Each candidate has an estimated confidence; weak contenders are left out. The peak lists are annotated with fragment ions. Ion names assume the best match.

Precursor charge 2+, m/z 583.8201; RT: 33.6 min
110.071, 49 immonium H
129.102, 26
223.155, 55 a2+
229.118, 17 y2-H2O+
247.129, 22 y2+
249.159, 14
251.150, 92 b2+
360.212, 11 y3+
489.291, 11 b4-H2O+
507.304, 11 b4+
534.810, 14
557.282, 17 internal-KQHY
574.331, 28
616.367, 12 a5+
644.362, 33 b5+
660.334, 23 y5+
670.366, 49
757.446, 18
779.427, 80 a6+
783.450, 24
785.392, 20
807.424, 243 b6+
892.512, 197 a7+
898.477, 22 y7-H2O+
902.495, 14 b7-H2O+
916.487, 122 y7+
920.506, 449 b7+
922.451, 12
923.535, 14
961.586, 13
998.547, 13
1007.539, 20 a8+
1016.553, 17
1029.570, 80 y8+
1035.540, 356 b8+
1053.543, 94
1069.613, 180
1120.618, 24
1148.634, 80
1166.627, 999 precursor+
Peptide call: HLKQHYIDL (99%)
Mods: none; Elemental formula: C54H83N15O14; Calculated monoisotopic mass: 1165.6244 Da; Error: +1.1 ppm; Backbone bonds with an ion: 7 of 8; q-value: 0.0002; Neutral mass: 1165.626 Da; Residues the ladder does not order: K3-Q4

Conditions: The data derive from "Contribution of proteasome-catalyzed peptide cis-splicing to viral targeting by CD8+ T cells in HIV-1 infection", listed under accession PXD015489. Sample origin: Homo sapiens. The study asks whether proteasome-catalyzed peptide cis-splicing generates HLA class I-bound HIV-1 epitopes on infected cells. HLA-I peptides were immunoprecipitated from HIV-1-infected and uninfected human cell lines (C8166 T cells and CD4.221 single HLA allele transfectants) and sequenced de novo by LC-MS/MS to find spliced viral peptides. Sample conditions: strain: C8166; material: T cell line cells; treatment: HIV-1 IIIB infection; extract: HLA class I-bound peptides (W6/32 immunoprecipitation). The peptides were analyzed without enzymatic digestion. The spectra were recorded on Orbitrap Fusion Lumos.